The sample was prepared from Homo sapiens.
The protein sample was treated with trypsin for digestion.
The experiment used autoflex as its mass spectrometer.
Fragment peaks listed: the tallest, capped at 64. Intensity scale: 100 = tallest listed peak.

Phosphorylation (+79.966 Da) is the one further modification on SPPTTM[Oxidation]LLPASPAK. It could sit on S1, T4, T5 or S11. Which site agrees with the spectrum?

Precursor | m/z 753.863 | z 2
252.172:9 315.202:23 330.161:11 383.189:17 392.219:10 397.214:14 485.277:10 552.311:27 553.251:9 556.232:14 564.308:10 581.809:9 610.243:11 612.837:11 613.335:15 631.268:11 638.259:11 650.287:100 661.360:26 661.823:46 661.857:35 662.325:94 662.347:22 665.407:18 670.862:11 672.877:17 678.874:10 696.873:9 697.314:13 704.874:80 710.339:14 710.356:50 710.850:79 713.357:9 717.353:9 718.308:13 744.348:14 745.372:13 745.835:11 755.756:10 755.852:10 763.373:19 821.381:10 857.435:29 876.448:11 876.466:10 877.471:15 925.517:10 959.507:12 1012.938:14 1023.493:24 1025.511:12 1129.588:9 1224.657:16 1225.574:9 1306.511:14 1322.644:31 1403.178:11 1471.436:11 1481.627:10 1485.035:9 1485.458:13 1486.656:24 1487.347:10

The modification must be on S11, not on T5, to fit y6 at 650.287, b8 at 857.435 and y9 at 1023.493. Ion(s) y6 at 650.287, b8 at 857.435 and y9 at 1023.493: match for S11, no match for T4. A modification at S11 accounts for y6 at 650.287, y12++ at 661.823 and y13++ at 710.356, whereas one at S1 does not. Site = S11; peptide = SPPTTM[Oxidation]LLPAS[Phospho]PAK.

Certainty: 99%
Annotated peaks:
mz,ion
650.287,y6
704.874,prec-H3PO4++
710.356,y13++
661.823,y12++
661.857,y13-H3PO4++ M+1
1322.644,y12
857.435,b8
552.311,y6-H3PO4
661.360,y13-H3PO4++
1023.493,y9
315.202,y3
763.373,y7
665.407,y7-H3PO4
383.189,b4
1224.657,y12-H3PO4
613.335,y12-H3PO4++ M+1
744.348,b7
745.372,y7-H2O
631.268,b6
612.837,y12-H3PO4++
925.517,y9-H3PO4
564.308,y11-H3PO4++
876.466,y8
1225.574,y11